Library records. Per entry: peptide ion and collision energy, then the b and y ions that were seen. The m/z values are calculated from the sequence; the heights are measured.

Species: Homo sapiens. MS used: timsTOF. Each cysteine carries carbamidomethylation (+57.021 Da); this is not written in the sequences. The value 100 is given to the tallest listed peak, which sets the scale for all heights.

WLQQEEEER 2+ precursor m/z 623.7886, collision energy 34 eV
300.171 37 = b2
304.162 45 = y2
433.204 100 = y3
556.288 16 = b4
562.247 49 = y4
691.289 67 = y5
819.348 35 = y6
947.406 73 = y7
1060.491 35 = y8

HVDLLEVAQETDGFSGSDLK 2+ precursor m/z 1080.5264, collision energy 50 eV
375.224 55 = y3
465.246 100 = b4
519.277 42 = y5
578.330 26 = b5
606.309 66 = y6
707.372 66 = b6
806.441 51 = b7
810.399 14 = y8
877.478 22 = b8
925.426 50 = y9
1005.536 66 = b9
1554.743 42 = b14

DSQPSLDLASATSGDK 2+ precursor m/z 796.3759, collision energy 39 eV
331.125 55 = b3
406.193 37 = y4
428.178 33 = b4
507.241 40 = y5
578.278 47 = y6
628.294 48 = b6
665.310 37 = y7
736.347 30 = y8
743.321 56 = b7
849.431 13 = y9
856.405 52 = b8
927.442 52 = b9
964.458 100 = y10
1077.542 81 = y11
1164.574 16 = y12
1261.627 26 = y13

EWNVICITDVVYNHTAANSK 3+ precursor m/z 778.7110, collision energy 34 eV
316.129 46 = b2
348.188 47 = y3
430.172 59 = b3
490.262 54 = y5
529.241 51 = b4
552.775 51 = y10²⁺
591.310 13 = y6
659.823 95 = y12²⁺
710.347 40 = y13²⁺
766.889 39 = y14²⁺
842.411 13 = y8
846.904 84 = y15²⁺
903.446 100 = y16²⁺
952.980 45 = y17²⁺
1005.475 26 = y9
1010.002 70 = y18²⁺
1016.487 74 = b8

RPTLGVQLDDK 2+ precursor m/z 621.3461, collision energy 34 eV
355.209 47 = b3
377.167 100 = y3
490.251 34 = y4
525.314 18 = b5
618.309 40 = y5
624.383 59 = b6
717.378 37 = y6
752.441 41 = b7
865.525 45 = b8
980.552 72 = b9
1095.579 14 = b10

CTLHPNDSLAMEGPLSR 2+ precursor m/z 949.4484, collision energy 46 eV
375.170 62 = b3
512.229 65 = b4
529.309 60 = y5
609.281 30 = b5
789.392 41 = y7
838.351 100 = b7
973.514 11 = y9
1060.546 18 = y10

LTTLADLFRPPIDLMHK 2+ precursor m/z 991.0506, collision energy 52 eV
284.172 84 = y2
415.212 38 = y3
429.271 100 = b4
528.296 44 = y4
615.335 26 = b6
728.419 32 = b7
950.513 36 = y8
1031.588 47 = b9
1106.614 59 = y9

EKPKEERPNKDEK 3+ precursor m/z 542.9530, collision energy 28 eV
258.145 77 = b2
276.155 76 = y2
449.243 76 = b7²⁺
508.262 65 = y8²⁺
612.335 68 = b5
676.352 76 = b11²⁺
685.357 100 = y11²⁺
740.873 100 = b12²⁺
741.378 63 = b6
886.474 57 = y7
1144.559 67 = y9

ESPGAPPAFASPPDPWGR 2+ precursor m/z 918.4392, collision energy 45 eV
442.193 100 = b5
515.273 76 = y4
630.299 58 = y5
707.336 37 = b8
824.405 55 = y7
854.404 47 = b9
911.437 40 = y8
925.441 54 = b10
982.474 55 = y9
1129.542 19 = y10
1297.632 38 = y12

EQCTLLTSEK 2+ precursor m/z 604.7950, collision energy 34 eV
276.155 64 = y2
363.187 43 = y3
418.139 71 = b3
464.235 80 = y4
577.319 100 = y5
690.403 78 = y6
791.451 48 = y7
951.482 90 = y8

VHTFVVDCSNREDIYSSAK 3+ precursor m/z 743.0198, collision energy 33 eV
237.135 53 = b2
338.182 49 = b3
584.319 43 = b5
668.361 21 = y6
683.388 47 = b6
715.322 53 = y12²⁺
722.836 57 = b12²⁺
772.836 63 = y13²⁺
822.370 73 = y14²⁺
836.891 100 = b14²⁺
871.904 44 = y15²⁺
945.439 50 = y16²⁺
995.962 58 = y17²⁺
1040.973 35 = b18²⁺
1429.638 8 = y12